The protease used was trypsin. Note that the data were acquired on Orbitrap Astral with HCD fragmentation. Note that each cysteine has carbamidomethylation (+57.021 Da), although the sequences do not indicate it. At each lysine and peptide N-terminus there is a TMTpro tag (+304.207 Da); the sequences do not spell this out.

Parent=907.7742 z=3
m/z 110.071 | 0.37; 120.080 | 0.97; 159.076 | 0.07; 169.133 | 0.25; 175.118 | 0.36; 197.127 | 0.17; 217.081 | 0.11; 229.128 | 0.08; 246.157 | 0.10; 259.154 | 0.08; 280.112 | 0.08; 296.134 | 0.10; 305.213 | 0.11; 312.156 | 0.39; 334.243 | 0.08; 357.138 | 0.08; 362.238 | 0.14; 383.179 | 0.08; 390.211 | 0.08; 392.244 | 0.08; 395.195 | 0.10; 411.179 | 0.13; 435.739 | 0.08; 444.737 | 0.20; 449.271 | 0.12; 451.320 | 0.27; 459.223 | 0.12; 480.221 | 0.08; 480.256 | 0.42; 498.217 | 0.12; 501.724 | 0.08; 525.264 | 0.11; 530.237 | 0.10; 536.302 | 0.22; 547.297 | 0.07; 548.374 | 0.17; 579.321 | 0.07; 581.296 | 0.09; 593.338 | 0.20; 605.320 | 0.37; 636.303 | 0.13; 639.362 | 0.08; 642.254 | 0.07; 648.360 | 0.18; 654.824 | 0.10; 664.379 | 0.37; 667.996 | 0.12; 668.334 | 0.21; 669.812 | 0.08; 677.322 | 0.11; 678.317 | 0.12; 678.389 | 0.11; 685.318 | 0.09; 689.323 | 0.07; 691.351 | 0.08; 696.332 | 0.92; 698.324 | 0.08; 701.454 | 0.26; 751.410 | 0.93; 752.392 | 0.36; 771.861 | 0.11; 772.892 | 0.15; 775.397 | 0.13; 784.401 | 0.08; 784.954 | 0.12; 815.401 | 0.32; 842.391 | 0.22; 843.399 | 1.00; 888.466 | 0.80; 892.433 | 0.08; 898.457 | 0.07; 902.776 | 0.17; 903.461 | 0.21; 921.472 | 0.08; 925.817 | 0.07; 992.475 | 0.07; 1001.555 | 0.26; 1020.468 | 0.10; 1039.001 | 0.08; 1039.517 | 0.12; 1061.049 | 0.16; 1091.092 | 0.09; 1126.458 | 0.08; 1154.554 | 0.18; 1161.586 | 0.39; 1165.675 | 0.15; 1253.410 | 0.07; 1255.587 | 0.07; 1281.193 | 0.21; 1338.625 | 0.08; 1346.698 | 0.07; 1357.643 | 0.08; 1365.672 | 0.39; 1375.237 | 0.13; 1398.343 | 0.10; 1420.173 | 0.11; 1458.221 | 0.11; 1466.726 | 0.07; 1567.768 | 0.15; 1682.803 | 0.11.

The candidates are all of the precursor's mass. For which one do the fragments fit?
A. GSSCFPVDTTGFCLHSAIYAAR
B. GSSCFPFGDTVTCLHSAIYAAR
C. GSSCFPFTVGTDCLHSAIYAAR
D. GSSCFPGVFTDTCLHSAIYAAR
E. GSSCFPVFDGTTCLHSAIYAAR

Option A. Totals of matched b and y ions: 25 for A, 16 for B, 17 for C, 17 for D and 18 for E.

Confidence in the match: firm
What each peak is: 843.399: b5 | 120.080: imm. F | 751.410: y7 | 696.332: b4 | 888.466: y8 | 480.256: y4 | 1365.672: y12 | 1161.586: y10 | 312.156: int(PVD) | 110.071: imm. H | 664.379: y6 | 175.118: y1 | 815.401: a5 | 1001.555: y9 | 169.133: int(PV-CO) | 536.302: b3 | 668.334: a4 | 444.737: y8++ | 593.338: y5 | 1154.554: b8 | 197.127: int(PV) | 1567.768: y14 | 362.238: b1 | 775.397: y14-H2O++ | 411.179: int(CLH) | 449.271: b2 | 498.217: int(CLHS) | 459.223: int(FPVD) | 678.317: b4-H2O | 1039.517: b7 | 305.213: intact tag | 1682.803: y15 | 217.081: int(DT) | 246.157: y2 | 1020.468: b16-H2O++ | 654.824: y11++ | 296.134: int(HSA) | 581.296: y10++ | 784.401: y14++ | 435.739: y8-H2O++ | 334.243: a1 | 229.128: y2-NH3 | 1338.625: b10-H2O | 1255.587: b9 | 1466.726: y13 | 159.076: int(TG)